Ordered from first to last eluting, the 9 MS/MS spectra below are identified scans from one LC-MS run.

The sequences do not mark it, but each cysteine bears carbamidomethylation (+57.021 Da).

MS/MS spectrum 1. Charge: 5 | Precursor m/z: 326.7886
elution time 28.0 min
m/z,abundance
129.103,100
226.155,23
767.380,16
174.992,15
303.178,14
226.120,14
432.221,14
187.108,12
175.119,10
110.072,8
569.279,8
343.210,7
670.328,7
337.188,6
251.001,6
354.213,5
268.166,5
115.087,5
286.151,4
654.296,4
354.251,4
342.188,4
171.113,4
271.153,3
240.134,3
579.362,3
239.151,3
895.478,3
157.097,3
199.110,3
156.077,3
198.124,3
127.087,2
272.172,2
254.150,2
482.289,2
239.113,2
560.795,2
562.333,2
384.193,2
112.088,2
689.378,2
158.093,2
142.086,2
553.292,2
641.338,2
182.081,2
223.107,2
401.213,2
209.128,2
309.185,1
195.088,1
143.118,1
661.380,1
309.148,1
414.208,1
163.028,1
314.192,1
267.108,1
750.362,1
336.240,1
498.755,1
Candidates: {"(carb)-IKPKPQKPTHEQR": "99%"}
Labelled peaks: imm H = 110.07; imm R-17 = 112.09; a1 = 129.10; b1 = 157.10; y1-17 = 158.09; internal-PT-28 = 171.11; y1 = 175.12; internal-PQ-28 = 198.12; internal-PT = 199.11; internal-PQ = 226.12; internal-KP = 226.16; internal-TH = 239.11; internal-HE = 267.11; b2-17 = 268.17; y2-17 = 286.15; y2 = 303.18; internal-KPQ = 354.21; a3 = 354.25; y6(2+) = 384.19; y3-18 = 414.21; y3 = 432.22; y9(2+) = 560.80; y4 = 569.28; internal-PKPQK = 579.36; y5 = 670.33; internal-PQKPTH = 689.38; y6 = 767.38; y7 = 895.48

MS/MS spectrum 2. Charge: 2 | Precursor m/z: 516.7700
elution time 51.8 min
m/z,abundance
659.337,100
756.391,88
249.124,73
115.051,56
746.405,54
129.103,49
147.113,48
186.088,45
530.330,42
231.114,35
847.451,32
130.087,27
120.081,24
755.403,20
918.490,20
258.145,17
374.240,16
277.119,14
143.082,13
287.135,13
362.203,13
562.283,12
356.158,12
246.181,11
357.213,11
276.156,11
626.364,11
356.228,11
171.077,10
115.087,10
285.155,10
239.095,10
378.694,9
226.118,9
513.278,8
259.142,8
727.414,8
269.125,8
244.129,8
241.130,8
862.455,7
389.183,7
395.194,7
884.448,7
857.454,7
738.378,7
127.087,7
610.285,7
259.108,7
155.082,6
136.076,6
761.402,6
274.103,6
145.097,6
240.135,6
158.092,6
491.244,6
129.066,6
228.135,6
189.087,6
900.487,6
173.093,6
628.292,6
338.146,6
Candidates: {"(carb)-AATSEGVQVK": "99%"}
Labelled peaks: b1 = 115.05; y1-18 = 129.10; y1-17 = 130.09; y1 = 147.11; a2 = 158.09; b2 = 186.09; y2 = 246.18; a3 = 259.14; b3-18 = 269.13; internal-SEG = 274.10; internal-GVQ = 285.16; b3 = 287.14; b4-18 = 356.16; y3-18 = 356.23; y3-17 = 357.21; y3 = 374.24; y5 = 530.33; y7 = 746.41; y8 = 847.45; y9-18 = 900.49; y9 = 918.49

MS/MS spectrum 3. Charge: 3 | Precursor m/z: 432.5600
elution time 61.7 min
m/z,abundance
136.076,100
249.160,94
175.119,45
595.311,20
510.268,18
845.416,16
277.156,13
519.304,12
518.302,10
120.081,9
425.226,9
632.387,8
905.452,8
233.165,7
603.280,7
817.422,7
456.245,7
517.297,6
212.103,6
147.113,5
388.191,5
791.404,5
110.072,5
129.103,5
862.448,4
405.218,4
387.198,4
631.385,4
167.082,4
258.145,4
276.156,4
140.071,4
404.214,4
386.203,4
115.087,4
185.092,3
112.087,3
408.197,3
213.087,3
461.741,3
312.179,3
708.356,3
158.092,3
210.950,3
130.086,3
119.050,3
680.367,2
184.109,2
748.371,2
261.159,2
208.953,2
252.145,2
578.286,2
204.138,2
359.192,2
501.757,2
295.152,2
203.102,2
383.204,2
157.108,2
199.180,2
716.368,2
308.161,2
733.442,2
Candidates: {"YIPNGRPWHR": "90%"}
Labelled peaks: imm H = 110.07; imm R-17 = 112.09; imm Y = 136.08; y1-18 = 157.11; y1-17 = 158.09; y1 = 175.12; internal-PN-28 = 184.11; internal-PN = 212.10; a2 = 249.16; b2 = 277.16; y2-17 = 295.15; y7(3+) = 308.16; y2 = 312.18; internal-PNGR = 425.23; y7(2+) = 461.74; y8-17(2+) = 501.76; y8(2+) = 510.27; y4-17 = 578.29; y4 = 595.31; internal-PNGRPW = 708.36; y6-17 = 791.40; y7-17 = 905.45

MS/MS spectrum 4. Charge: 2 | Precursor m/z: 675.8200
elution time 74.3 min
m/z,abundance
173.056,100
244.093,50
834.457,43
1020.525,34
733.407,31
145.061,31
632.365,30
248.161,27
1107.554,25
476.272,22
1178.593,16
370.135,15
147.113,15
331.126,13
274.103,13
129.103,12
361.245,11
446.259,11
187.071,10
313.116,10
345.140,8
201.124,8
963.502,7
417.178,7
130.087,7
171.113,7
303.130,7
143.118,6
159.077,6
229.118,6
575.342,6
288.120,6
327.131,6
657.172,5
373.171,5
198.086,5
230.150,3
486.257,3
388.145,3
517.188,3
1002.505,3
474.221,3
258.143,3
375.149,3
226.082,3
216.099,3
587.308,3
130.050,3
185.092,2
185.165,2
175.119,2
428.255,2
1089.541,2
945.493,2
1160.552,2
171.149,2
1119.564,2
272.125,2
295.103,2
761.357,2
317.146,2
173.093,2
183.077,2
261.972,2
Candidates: {"(carb)-EASGETTGVDITK": "90%"}
Labelled peaks: y1-18 = 129.10; y1-17 = 130.09; a1 = 145.06; y1 = 147.11; internal-AS = 159.08; b1 = 173.06; internal-GE = 187.07; internal-DI-28 = 201.12; a2 = 216.10; b2-18 = 226.08; internal-DI = 229.12; y2-18 = 230.15; b2 = 244.09; y2 = 248.16; internal-TGV = 258.14; internal-GVD = 272.13; internal-SGE = 274.10; internal-GET = 288.12; a3 = 303.13; b3-18 = 313.12; b3 = 331.13; internal-ASGE = 345.14; y3 = 361.25; b4-18 = 370.14; internal-TGVD = 373.17; internal-SGET = 375.15; b4 = 388.15; y4 = 476.27; b5 = 517.19; y5 = 575.34; y6 = 632.37; y7 = 733.41; y8 = 834.46; y9-18 = 945.49; y9 = 963.50; y10-18 = 1002.51; y10 = 1020.53; y11-18 = 1089.54; y11 = 1107.55; y12 = 1178.59

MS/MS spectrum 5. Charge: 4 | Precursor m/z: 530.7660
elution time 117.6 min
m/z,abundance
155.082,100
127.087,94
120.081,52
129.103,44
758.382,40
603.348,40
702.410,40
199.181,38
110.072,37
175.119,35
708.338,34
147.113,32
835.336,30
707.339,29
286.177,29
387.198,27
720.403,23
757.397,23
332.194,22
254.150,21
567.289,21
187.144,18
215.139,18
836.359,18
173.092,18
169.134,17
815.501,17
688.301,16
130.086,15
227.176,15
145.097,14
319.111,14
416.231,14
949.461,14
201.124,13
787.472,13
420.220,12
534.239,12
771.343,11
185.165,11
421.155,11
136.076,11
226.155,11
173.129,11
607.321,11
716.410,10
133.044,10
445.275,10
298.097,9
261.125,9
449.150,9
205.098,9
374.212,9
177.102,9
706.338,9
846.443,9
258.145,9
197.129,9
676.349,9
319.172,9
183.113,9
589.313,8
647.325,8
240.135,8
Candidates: {"GPVTALCHCN(deam)GHLVSAIGQK": "90%"}
Labelled peaks: imm H = 110.07; a2 = 127.09; y1-18 = 129.10; y1-17 = 130.09; imm C(cam) = 133.04; y1 = 147.11; b2 = 155.08; a3 = 226.16; b3 = 254.15; y2-17 = 258.15; internal-TAL = 286.18; y3 = 332.19; y4 = 445.28; y6 = 603.35; y7 = 702.41; y8 = 815.50

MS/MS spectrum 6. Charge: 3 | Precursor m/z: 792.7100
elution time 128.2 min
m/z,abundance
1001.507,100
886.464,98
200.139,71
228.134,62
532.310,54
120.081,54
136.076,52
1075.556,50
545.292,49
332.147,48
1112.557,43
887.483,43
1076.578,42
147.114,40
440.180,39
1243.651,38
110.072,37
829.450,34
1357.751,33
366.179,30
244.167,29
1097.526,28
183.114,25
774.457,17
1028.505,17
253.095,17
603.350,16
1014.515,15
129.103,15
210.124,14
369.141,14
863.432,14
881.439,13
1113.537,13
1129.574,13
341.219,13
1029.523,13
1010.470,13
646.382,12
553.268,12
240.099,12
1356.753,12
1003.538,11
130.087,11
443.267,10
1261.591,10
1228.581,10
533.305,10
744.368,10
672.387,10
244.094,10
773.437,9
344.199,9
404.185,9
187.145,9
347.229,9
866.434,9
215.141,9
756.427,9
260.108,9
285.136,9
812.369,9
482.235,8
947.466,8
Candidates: {"HFHGTSLTFSMQDGPEAGQTVK via the M+1 peak": "90%"}
Labelled peaks: imm H = 110.07; imm F = 120.08; y1-18 = 129.10; y1-17 = 130.09; y1 = 147.11; b2 = 285.14; y3 = 347.23; b3-18 = 404.19; y5 = 532.31; y6 = 603.35; y8 = 829.45; b8-18 = 863.43; b8 = 881.44; y9 = 886.46; y10 = 1001.51; b9-18 = 1010.47; b9 = 1028.51; b10-18 = 1097.53; y11 = 1129.57; b11-18 = 1228.58

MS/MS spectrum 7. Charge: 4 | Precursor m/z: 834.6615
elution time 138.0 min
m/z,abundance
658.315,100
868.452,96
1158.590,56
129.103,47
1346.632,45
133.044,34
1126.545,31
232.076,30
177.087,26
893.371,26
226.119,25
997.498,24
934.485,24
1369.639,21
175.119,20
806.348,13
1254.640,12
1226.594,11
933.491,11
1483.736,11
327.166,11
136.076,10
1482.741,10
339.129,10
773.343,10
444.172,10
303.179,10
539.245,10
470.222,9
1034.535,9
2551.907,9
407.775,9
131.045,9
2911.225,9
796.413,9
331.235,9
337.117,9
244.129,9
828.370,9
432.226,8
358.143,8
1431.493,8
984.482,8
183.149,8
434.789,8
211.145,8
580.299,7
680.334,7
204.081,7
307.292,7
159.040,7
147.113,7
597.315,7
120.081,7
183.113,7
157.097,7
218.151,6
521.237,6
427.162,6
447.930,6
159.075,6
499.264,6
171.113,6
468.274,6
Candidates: {"(carb)-DGGDKKEPTQAVVEEQVLDKEEPLPEEQR": "90%"}
Labelled peaks: a1 = 131.05; b1 = 159.04; y1 = 175.12; y2 = 303.18; internal-PTQ = 327.17; y3 = 432.23; y5 = 658.32; b7 = 773.34; y7 = 868.45; y16(2+) = 984.48; y8 = 997.50; y9 = 1126.55; y10 = 1254.64; y11 = 1369.64; y12 = 1482.74; y12 13C = 1483.74

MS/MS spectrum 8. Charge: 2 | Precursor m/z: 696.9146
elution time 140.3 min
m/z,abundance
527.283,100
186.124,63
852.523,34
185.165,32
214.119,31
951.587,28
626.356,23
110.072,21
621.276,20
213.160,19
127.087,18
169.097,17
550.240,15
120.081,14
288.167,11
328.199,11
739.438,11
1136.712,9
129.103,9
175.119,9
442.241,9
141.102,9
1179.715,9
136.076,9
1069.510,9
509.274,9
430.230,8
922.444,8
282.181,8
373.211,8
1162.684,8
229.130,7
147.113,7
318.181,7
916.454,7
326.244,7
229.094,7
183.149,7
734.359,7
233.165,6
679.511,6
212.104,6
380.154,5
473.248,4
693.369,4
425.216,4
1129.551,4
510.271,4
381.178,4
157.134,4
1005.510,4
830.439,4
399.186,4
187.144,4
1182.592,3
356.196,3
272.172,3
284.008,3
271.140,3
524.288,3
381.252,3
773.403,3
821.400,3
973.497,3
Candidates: {"NVGK(carb)VLLVPGPEK": "98%"}
Labelled peaks: y1-18 = 129.10; y1 = 147.11; internal-VL-28 = 185.17; a2 = 186.12; internal-VL = 213.16; b2 = 214.12; internal-GK(carb) = 229.13; b3 = 271.14; internal-VLL = 326.24; internal-VGK(carb) = 328.20; y3 = 373.21; internal-PGPE = 381.18; b4-17 = 425.22; y4 = 430.23; b4 = 442.24; y5-18 = 509.27; b5-17 = 524.29; y5 = 527.28; y6 = 626.36; y7 = 739.44; y8 = 852.52; y9 = 951.59; y11-17 = 1162.68; y11 = 1179.72

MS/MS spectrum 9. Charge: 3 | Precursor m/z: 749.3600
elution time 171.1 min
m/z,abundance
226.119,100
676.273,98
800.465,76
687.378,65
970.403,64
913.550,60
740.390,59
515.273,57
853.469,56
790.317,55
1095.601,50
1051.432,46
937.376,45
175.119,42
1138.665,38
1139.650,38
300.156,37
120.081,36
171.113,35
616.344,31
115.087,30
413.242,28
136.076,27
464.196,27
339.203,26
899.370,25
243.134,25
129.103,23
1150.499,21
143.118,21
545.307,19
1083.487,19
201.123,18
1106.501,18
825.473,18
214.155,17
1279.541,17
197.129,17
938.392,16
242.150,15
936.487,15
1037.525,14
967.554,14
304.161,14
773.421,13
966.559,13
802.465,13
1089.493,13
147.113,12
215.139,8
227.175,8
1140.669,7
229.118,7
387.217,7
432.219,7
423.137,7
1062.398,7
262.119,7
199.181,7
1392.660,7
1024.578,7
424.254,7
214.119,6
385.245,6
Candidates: {"RVMQPQILEVNFNPDCER via the M+1 peak": "90%"}
Labelled peaks: b2-17(2+) = 120.08; y1 = 175.12; y2 = 304.16; internal-PQI = 339.20; b3 = 387.22; y3 = 464.20; b4 = 515.27; y5 = 676.27; b6 = 740.39; y6 = 790.32; a7 = 825.47; b7 = 853.47; y7 = 937.38; b8 = 966.56; b8 13C = 967.55; y8 = 1051.43; b9 = 1095.60; y9 = 1150.50; y10 = 1279.54

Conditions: The sample was prepared from Homo sapiens. The sample: strain: HEK293T; material: cells; method: Q Exactive, data-dependent MS/MS. Digestion protease: trypsin. Method used for fragmentation: HCD.